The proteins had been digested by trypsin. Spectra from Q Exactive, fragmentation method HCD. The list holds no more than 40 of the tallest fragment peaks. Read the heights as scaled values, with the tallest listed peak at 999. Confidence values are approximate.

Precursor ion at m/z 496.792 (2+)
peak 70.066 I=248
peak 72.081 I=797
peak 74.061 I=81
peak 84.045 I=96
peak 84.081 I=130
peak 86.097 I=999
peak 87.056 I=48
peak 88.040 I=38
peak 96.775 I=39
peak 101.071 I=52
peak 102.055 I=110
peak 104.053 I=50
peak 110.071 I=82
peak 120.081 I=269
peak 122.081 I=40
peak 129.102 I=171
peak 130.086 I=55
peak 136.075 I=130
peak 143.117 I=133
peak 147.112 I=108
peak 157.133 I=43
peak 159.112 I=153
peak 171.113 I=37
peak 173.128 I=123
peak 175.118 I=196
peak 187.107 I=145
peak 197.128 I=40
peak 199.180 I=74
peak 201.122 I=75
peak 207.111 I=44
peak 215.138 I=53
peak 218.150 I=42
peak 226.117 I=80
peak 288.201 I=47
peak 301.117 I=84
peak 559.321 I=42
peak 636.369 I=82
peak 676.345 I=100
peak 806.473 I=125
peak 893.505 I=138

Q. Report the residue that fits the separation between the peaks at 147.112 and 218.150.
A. Gap: 71.038 | Match: alanine (A) | Residue mass: 71.037

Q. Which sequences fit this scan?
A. VSGLTAFVAK [0.99]

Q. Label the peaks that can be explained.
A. 72.081 imm(V), 74.061 imm(T), 84.081 imm(K-NH3), 86.097 imm(L/I), 120.081 imm(F), 129.102 y1-H2O, 130.086 y1-NH3, 143.117 int(GL-CO), 147.112 y1, 159.112 a2, 171.113 int(GL), 187.107 b2, 197.128 int(LT-H2O), 201.122 y2-NH3, 215.138 int(LT), 218.150 y2, 226.117 b3-H2O, 636.369 y6, 806.473 y8, 893.505 y9

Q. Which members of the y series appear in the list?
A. y1, y2, y6, y8 and y9.

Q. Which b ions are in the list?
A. b2.

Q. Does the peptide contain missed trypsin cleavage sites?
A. No, none.

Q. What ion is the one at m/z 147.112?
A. The ion y1 accounts for m/z 147.112: the last residue (K), charge 1+.